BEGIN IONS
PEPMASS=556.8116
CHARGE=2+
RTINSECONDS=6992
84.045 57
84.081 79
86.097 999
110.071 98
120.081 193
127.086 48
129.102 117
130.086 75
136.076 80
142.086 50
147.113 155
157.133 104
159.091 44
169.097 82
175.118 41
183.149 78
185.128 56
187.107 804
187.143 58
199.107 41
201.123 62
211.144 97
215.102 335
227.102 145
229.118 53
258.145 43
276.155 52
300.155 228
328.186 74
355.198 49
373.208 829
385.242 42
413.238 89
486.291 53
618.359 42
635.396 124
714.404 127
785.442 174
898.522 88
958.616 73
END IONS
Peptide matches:
1. DVLADLIPEK 99%
PTMs: none
Calculated mass: 1111.6125 Da
Error: -3.5 ppm
Bond coverage: 7 of 9
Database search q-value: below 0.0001
Source protein: Citrate synthase (MEDL_8294, A0A8S3QET5)
Residues: 37-46
Organism: Mytilus edulis
Measured neutral mass: 1111.609 Da
Order not shown by the fragments: D1-V2, D5-L6
Interpreted peaks:
86.097  Imm-L/I
373.208  y3+
187.107  a2+
215.102  b2+
300.155  int(LAD)
785.442  y7+
147.113  y1+
227.102  int(PE)
714.404  y6+
129.102  y1-H2O+
157.133  int(LA-CO)
211.144  int(IP)
413.238  int(LADL)
898.522  y8+
84.081  Imm-K-NH3
183.149  int(IP-CO)
130.086  y1-NH3+
328.186  b3+
201.123  int(DL-CO)
84.045  Imm-E-H2O
185.128  int(LA)
486.291  y4+
229.118  int(DL)
276.155  y2+
355.198  y3-H2O+
258.145  y2-H2O+
199.107  int(PE-CO)

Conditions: Organism: Mytilus edulis. Sample details: material: digestive gland mitochondria; extract: phosphoprotein enrichment; treatment: hypoxia-reoxygenation (10 min anoxia, 15 min reoxygenation). Proteolysis: trypsin. Instrument = Q Exactive.